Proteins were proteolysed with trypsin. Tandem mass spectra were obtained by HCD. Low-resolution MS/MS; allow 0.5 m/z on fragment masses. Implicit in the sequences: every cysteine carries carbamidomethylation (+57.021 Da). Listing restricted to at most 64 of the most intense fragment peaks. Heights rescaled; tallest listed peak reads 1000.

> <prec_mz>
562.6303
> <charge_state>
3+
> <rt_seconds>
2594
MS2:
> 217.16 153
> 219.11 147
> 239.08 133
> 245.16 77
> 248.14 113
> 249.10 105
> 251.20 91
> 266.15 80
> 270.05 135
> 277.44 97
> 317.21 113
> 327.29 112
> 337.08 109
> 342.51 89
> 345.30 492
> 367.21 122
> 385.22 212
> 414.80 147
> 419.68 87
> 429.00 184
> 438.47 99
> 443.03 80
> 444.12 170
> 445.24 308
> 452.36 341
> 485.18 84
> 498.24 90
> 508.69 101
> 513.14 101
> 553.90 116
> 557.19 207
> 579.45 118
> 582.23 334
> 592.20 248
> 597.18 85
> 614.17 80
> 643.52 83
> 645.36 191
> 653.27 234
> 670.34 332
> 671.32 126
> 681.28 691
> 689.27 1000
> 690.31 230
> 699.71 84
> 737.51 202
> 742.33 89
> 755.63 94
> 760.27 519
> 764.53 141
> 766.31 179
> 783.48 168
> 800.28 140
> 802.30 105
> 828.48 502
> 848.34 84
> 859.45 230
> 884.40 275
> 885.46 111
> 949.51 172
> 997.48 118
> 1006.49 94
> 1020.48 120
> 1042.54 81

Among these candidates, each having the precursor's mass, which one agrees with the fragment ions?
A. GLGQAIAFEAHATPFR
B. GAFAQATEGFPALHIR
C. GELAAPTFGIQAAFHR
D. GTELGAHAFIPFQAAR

Candidate D. b and y ions that find a matching peak: 1 for A, 3 for B, 0 for C and 16 for D.

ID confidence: very high
Peak identities:
270.05 b3-H2O
317.21 y3
345.30 y6²⁺
445.24 y4
579.45 y10²⁺
592.20 y5
643.52 y12²⁺
689.27 y6
690.31 y6 13C
764.53 y14²⁺
802.30 y7
884.40 b9
885.46 b9 13C
949.51 y8
997.48 b10
1020.48 y9